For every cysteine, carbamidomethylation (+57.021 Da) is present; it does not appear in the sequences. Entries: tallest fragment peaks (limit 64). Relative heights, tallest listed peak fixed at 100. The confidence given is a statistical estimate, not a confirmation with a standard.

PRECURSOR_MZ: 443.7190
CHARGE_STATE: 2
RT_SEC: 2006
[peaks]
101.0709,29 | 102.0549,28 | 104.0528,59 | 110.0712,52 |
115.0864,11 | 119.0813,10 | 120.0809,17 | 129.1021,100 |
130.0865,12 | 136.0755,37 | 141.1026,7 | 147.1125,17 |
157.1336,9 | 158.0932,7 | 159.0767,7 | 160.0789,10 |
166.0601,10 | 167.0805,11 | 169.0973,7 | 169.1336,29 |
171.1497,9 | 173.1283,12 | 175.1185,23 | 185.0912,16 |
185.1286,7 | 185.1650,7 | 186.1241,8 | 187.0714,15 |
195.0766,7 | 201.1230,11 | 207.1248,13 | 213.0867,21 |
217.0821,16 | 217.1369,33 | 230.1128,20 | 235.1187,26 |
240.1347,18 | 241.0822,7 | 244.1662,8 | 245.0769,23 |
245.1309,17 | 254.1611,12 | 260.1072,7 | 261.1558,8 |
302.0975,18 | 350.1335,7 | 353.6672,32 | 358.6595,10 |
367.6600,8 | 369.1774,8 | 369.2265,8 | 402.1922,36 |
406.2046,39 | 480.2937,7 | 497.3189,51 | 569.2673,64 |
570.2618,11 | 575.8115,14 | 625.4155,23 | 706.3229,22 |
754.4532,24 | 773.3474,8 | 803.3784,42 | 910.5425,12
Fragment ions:
ion	m/z
y1	147.1125
y2	261.1558
y6	773.3474
b2	201.1230
y1-H2O	129.1021
y1-NH3	130.0865
a2	173.1283
imm F	120.0809
imm Y	136.0755
Peptide matches:
* ISDFYNK [90%]
Modifications: none
Calculated monoisotopic mass: 885.4232 Da
Mass error: +0.2 ppm
Share of listed intensity explained: 18%
Protein match: ABC-type transporter, periplasmic component (Rmet_3518, Q1LHI6)
Position in protein: 340-346
Precursor neutral mass: 885.423 Da
Order not shown by the fragments: D3-Y5
Probable second peptide in the scan: IMTQMQEGVEKPRPK, 4+, precursor 443.74. Ions: y2 244.1662, b2 245.1309, y4 497.3189, y5 625.4155, y6 754.4532, y8 910.5425

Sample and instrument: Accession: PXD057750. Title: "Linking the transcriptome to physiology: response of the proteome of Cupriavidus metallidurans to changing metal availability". Material from Cupriavidus metallidurans CH34 was analysed. The sample: medium: Tris-buffered mineral salt medium with sodium gluconate. The enzyme used for digestion was trypsin. Acquired on Orbitrap Exploris 480 with HCD.